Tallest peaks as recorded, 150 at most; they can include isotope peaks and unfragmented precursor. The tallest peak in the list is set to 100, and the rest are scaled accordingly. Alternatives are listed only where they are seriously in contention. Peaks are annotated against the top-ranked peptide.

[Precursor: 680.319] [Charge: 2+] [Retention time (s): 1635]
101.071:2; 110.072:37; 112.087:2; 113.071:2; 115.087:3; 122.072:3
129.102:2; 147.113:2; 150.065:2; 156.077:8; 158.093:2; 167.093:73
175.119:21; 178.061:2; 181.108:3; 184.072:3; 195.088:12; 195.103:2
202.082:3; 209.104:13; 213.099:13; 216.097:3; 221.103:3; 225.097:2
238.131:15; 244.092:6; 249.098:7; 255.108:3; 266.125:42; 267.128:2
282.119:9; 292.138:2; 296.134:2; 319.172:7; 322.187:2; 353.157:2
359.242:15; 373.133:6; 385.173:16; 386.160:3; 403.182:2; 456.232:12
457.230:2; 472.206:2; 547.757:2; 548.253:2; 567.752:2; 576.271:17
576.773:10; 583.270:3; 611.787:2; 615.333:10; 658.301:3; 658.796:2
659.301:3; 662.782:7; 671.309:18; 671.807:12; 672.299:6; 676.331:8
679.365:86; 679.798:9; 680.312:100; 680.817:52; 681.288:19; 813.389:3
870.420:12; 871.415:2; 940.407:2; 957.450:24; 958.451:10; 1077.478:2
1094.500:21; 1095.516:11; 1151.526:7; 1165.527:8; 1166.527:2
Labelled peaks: y1 (175.119); y6 (676.331); y7 (813.389); y8 (870.420); y9 (957.450); y10 (1094.500); y10++ (547.757); y11 (1165.527); y11++ (583.270); b2 (266.125); b3 (403.182); y1-NH3 (158.093); y9-NH3 (940.407); y10-NH3 (1077.478); b3-H2O (385.173); b4-H2O (472.206); a1 (167.093); a2 (238.131); prec-H2O++ (671.309); prec++ (680.312); internal AH-CO (181.108); internal GH (195.088); internal AH (209.104); internal QS (216.097); internal HS (225.097); internal HSG (282.119); internal AHS (296.134); internal AHSG (353.157); immonium Q (101.071); immonium H (110.072); immonium R-NH3 (112.087); b2 iso1 (267.128); prec-H2O++ iso1 (671.807); prec++ iso1 (680.817); y9 iso1 (958.451); y11 iso1 (1166.527)
Candidate peptides:
1) H[Carbamidomethyl]AHSGHGQSTQR - about even
2) [Carbamidomethyl]-HAHSGHGQSTQR - less likely
Localization is not certain.
Protein match: Filaggrin-2 (FLG2, Q5D862); Observed mass: 1358.623 Da

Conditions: Sample species: Homo sapiens. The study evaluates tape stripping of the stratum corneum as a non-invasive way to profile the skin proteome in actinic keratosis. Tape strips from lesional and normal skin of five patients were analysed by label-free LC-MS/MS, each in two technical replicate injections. enzyme=trypsin. The instrument in this experiment was Q Exactive; ions were fragmented by HCD.